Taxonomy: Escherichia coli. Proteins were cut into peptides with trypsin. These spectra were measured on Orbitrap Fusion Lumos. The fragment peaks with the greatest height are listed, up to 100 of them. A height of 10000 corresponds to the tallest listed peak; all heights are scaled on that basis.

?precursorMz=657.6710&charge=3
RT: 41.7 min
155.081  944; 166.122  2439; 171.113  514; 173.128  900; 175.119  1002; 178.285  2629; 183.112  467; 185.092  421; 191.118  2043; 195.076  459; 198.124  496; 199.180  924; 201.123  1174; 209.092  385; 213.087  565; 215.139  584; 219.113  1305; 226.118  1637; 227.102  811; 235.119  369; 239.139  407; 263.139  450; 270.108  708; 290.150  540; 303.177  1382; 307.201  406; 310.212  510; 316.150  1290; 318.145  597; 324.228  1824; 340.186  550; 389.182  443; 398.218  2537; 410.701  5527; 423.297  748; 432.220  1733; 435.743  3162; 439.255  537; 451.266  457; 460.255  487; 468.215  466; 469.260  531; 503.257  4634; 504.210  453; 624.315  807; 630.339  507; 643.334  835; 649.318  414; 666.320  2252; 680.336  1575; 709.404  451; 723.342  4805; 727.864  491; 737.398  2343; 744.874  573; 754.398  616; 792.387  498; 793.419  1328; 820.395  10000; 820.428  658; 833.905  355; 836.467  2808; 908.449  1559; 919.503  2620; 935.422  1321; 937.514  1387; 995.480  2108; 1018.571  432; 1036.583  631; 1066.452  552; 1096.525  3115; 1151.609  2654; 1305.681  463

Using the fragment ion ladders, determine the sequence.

From precursor m/z 657.6710 and charge 3+, the neutral mass comes to 1969.991 Da.

Stepping through the y ions from the C-terminus, beginning from water plus a proton (19.018):
y1 175.119: +156.101 = R
y ion 303.177: +128.058 = a gap that fits Q, or A + G (order open)
y ion 432.220: +129.043 = E
y ion 503.257: +71.037 = A
y ion 666.320: +163.063 = Y
y ion 723.342: +57.022 = G
y ion 820.395: +97.053 = P
y ion 935.422: +115.027 = D
Whole peptide (MH+) minus the last y ion: 1035.58 = a gap of unknown composition

b ladder, starting at 1.007 for a proton, read from the N-terminus:
b ion 398.218: +397.211 = a gap of unknown composition
b ion 624.315: +226.097 = a gap that fits E + P (order open)
b ion 737.398: +113.083 = L/I
b ion 836.467: +99.069 = V
b ion 937.514: +101.047 = T
b ion 1036.583: +99.069 = V
b ion 1151.609: +115.026 = D
b ion 1305.681: +154.072 = a gap that fits G + P (order open)

From these steps alone: <gap 397.211><gap 226.097>LVTVDPGYAE<gap 128.058>R. Each L may be isoleucine.

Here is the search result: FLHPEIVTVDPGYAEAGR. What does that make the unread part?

The gap of 397.211 is FLH, calculated 397.211.
The gap of 226.097 is PE, calculated 226.095.
The gap of 128.058 is AG, calculated 128.059.
Total: 1969.990 Da calculated, 1969.991 Da from the precursor.

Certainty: 99%
What each peak is:
155.081,PG internal
173.128,VT-28 internal
175.119,y1
183.112,VT-18 internal
185.092,DP-28 internal
201.123,VT internal
209.092,PE-18 internal
213.087,DP internal
227.102,PE internal
235.119,HP internal
270.108,DPG internal
303.177,y3
316.150,TVD internal
318.145,PGY internal
340.186,PEI internal
389.182,PGYA internal
398.218,b3
410.701,y8^2
432.220,y4
439.255,PEIV internal
460.255,b8-18^2
468.215,y9^2
469.260,b8^2
503.257,y5
624.315,b5
666.320,y6
709.404,a6
723.342,y7
737.398,b6
820.395,y8
836.467,b7
919.503,b8-18
935.422,y9
937.514,b8
1018.571,b9-18
1036.583,b9
1151.609,b10
1305.681,b12